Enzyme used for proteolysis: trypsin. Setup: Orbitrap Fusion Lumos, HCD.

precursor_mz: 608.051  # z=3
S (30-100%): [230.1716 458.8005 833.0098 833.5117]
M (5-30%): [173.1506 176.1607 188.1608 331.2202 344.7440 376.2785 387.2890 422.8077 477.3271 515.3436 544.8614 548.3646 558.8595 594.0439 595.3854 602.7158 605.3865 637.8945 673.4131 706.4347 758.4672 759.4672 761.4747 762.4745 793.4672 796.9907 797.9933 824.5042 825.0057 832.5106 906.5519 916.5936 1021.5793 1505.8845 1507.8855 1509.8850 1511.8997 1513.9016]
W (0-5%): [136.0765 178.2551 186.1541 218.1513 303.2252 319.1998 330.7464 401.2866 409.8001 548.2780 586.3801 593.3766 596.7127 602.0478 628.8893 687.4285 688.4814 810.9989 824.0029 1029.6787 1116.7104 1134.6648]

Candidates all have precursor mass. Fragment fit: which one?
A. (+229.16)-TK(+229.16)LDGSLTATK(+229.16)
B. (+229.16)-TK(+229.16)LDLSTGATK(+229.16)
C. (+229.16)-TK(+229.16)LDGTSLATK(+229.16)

Choose B, (+229.16)-TK(+229.16)LDLSTGATK(+229.16). How many b and y ions does each candidate match? 14 for A, 21 for B and 14 for C.

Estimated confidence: almost certain, 99%
Interpreted peaks:
- tag ion, 230.1716
- a1, 303.2252
- b1, 331.2202
- b2²⁺, 344.7440
- y1, 376.2785
- b3²⁺, 401.2866
- b4²⁺, 458.8005
- y2, 477.3271
- b5²⁺, 515.3436
- y3, 548.3646
- b6²⁺, 558.8595
- K(+229.16)LD internal, 586.3801
- parent-H2O³⁺, 602.0478
- y4, 605.3865
- b8-H2O²⁺, 628.8893
- b8²⁺, 637.8945
- b9²⁺, 673.4131
- b2, 688.4814
- y5, 706.4347
- y6, 793.4672
- y7, 906.5519
- b4, 916.5936
- y8, 1021.5793
- b5, 1029.6787
- b6, 1116.7104
- y9, 1134.6648